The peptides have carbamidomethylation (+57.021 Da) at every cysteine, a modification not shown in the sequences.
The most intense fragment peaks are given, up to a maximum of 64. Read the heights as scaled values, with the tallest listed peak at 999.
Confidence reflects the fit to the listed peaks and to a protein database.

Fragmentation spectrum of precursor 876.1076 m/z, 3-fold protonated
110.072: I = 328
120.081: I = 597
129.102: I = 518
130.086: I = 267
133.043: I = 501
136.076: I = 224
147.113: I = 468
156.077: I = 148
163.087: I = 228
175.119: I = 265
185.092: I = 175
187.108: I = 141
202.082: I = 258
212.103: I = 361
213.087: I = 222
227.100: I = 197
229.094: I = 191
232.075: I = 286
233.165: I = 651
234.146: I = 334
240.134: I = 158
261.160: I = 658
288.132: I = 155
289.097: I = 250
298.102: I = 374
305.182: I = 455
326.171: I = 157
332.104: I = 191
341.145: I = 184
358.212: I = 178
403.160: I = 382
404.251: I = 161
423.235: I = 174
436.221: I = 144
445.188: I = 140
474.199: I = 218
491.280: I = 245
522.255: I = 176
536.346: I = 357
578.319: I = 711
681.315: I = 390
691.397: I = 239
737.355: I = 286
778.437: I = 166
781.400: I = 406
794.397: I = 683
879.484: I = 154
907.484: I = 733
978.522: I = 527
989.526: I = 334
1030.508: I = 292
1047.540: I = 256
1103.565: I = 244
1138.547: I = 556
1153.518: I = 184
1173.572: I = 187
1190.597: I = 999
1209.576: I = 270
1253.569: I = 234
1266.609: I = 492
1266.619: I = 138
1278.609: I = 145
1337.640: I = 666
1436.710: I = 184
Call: CNGLVHLIACAGAVSNNPSISSVASK
Chance of being right: 0.99
Other possibilities: none close
Calculated monoisotopic mass: 2625.3003 Da; Bond coverage: 21 of 25; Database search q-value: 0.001; Observed mass: 2625.301 Da; Order taken from the database: C1-G3, V5-H6, N17-P18
Interpreted peaks: {"110.072": "Imm-H", "129.102": "y1-H2O+", "130.086": "y1-NH3+", "133.043": "a1+", "147.113": "y1+", "185.092": "internal PS", "187.108": "internal VS", "202.082": "internal SN", "212.103": "internal NP", "229.094": "internal NN", "232.075": "internal AC", "234.146": "y2+", "289.097": "internal CAG", "305.182": "y3+", "332.104": "b3+", "404.251": "y4+", "445.188": "b4+", "491.280": "y5+", "578.319": "y6+", "681.315": "b6+", "691.397": "y7+", "778.437": "y8+", "794.397": "b7+", "879.484": "a8+", "907.484": "b8+", "978.522": "b9+", "989.526": "y10+", "1103.565": "y11+", "1138.547": "b10+", "1173.572": "y12-NH3+", "1190.597": "y12+", "1209.576": "b11+", "1266.609": "b12+", "1337.640": "b13+", "1436.710": "b14+"}

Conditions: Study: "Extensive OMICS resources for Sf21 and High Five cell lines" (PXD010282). Organisms in this study: Spodoptera frugiperda and Trichoplusia ni. Sample conditions: strain: Sf21; material: cells; extract: tryptic peptides, high pH reversed-phase prefractionated; method: MaxQuant Andromeda peak list, HCD FTMS. Digest: trypsin. These are deconvoluted peaks, so an ion of higher charge, the precursor included, can appear at its 1+ m/z.